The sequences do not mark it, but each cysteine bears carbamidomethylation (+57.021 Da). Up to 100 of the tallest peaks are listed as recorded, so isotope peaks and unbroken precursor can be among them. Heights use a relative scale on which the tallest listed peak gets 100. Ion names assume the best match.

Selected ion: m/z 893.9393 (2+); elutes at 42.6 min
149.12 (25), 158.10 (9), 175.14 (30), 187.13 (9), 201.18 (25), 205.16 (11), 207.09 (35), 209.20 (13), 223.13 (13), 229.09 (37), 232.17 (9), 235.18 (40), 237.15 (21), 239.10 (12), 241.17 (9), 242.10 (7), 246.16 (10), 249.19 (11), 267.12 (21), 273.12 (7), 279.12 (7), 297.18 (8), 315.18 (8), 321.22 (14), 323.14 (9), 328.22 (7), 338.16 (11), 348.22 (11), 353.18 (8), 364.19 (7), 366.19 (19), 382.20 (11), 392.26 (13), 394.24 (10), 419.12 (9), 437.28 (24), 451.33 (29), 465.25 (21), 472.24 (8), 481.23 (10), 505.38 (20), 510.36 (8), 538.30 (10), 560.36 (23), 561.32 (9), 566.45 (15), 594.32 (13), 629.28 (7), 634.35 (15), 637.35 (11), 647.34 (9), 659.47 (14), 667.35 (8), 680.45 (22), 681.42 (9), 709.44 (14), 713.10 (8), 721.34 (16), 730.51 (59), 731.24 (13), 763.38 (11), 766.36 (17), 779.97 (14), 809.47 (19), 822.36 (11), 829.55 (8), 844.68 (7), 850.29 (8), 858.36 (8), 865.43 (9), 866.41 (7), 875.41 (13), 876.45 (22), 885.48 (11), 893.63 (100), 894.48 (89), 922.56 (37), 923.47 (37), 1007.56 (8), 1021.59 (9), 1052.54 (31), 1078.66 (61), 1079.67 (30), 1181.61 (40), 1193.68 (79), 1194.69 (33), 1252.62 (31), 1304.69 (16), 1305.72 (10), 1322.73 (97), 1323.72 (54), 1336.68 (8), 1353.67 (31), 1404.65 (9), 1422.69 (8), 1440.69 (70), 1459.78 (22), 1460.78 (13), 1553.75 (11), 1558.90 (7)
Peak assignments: y1 (175.14) | a2 (201.18) | b2 (229.09) | y2-NH3 (321.22) | b3 (328.22) | y2 (338.16) | a4 (437.28) | y3 (451.33) | b4 (465.25) | y4 (566.45) | b5 (594.32) | y5 (680.45) | b6 (709.44) | y12++ (730.51) | b7 (766.36) | y13++ (779.97) | y6 (809.47) | y14++ (844.68) | b8 (865.43) | y7 (922.56) | y8 (1021.59) | y9 (1078.66) | y9 isotope (1079.67) | y10 (1193.68) | y10 isotope (1194.69) | y11-H2O (1304.69) | y11 (1322.73) | y11 isotope (1323.72) | b12 (1336.68) | y12 (1459.78) | y12 isotope (1460.78) | y13 (1558.90)
Top candidate: VEVHEDGVLENDIYR (99%)
Modified residues: none
Theoretical neutral mass: 1785.8533 Da
Error: +6.0 ppm
Matched intensity: 43%
Bond coverage: 14 of 14
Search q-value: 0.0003
Residues whose order the peaks leave open: none

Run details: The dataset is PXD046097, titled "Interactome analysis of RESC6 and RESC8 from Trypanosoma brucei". The origin of the sample is Trypanosoma brucei. Conditions of this sample: strain: procyclic form 29-13; material: mitochondrial extract; extract: streptavidin pulldown of biotinylated proteins; genotype: RESC8-TurboID, RESC14 RNAi. Protease used: trypsin. Measured on Orbitrap Fusion Lumos (HCD). Fragments were measured at unit resolution, so match them within 0.5 m/z.